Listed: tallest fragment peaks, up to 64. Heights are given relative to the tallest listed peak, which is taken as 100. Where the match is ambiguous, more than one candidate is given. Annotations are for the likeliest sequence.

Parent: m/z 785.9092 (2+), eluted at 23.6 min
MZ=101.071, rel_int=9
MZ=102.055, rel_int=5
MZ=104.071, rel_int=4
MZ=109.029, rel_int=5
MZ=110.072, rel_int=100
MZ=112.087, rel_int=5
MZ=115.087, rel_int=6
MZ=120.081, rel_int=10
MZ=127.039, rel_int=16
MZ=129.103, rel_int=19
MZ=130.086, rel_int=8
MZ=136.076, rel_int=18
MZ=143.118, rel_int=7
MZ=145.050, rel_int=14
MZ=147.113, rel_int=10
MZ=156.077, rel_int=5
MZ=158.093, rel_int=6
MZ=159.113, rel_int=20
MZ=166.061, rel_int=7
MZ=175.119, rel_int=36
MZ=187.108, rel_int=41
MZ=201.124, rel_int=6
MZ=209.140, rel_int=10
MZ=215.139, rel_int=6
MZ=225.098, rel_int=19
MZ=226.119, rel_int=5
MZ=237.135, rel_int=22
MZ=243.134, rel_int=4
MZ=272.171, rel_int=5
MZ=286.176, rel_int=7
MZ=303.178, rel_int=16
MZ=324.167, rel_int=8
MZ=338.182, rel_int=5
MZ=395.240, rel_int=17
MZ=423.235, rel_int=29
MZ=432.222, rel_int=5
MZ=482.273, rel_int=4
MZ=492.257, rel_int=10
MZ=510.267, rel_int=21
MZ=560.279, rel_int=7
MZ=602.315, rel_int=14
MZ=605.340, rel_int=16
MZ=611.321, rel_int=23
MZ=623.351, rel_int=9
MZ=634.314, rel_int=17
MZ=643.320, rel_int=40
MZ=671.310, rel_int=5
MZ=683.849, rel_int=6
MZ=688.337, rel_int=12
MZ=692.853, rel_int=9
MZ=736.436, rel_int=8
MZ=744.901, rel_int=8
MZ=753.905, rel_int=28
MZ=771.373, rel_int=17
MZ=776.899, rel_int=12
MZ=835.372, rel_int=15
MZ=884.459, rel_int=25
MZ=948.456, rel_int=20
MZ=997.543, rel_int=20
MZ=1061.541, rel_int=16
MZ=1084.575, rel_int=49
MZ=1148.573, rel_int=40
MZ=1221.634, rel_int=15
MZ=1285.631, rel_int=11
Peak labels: 175.119: y1 +R | 303.178: y2 +Q | 432.222: y3 +E | 560.279: y4 +Q | 688.337: y5 +Q | 835.372: y6 +M(ox) | 948.456: y7 +I | 1061.541: y8 +I | 1148.573: y9 +S | 1285.631: y10 +H | 643.320: y10 2+ | 692.853: y11 2+ +V | 187.108: b2 +SV | 286.176: b3 +V | 423.235: b4 +H | 510.267: b5 +S | 623.351: b6 +I | 736.436: b7 +I | 158.093: y1-NH3 | 671.310: y5-NH3 | 771.373: y6-CH4SO | 884.459: y7-CH4SO | 997.543: y8-CH4SO | 1084.575: y9-CH4SO | 1221.634: y10-CH4SO | 611.321: y10-CH4SO 2+ | 634.314: y10-H2O 2+ | 683.849: y11-H2O 2+ | 492.257: b5-H2O | 605.340: b6-H2O | 159.113: a2 | 395.240: a4 | 482.273: a5 | 753.905: p-CH4SO 2+ | 776.899: p-H2O 2+ | 201.124: int(SI) | 209.140: int(VH-CO) | 225.098: int(HS) | 237.135: int(VH) | 324.167: int(VHS) | 338.182: int(HSI) | 101.071: immonium Q | 102.055: immonium E | 110.072: immonium H | 112.087: immonium R-NH3
First choice: SVVHSIIM(ox)QQEQR
Probability correct: 99%
Modifications: oxidation on M8
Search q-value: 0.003
Precursor neutral mass: 1569.804 Da
Order not fixed by the main ion series: S1-V2

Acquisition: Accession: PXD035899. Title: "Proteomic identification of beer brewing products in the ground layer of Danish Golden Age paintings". Canvas samples extracted in GuHCl/TCEP/CAA/Tris at 80°C, LysC then trypsin digestion, C18 stage-tip cleanup; nanoLC C18 77 min gradient, DDA on Q Exactive HF (pilot top12, main top10) or Q Exactive HF-X. Sample conditions: material: painting ground layer (canvas). Proteins were cut into peptides with trypsin. MS/MS on Q Exactive HF, fragmentation by HCD.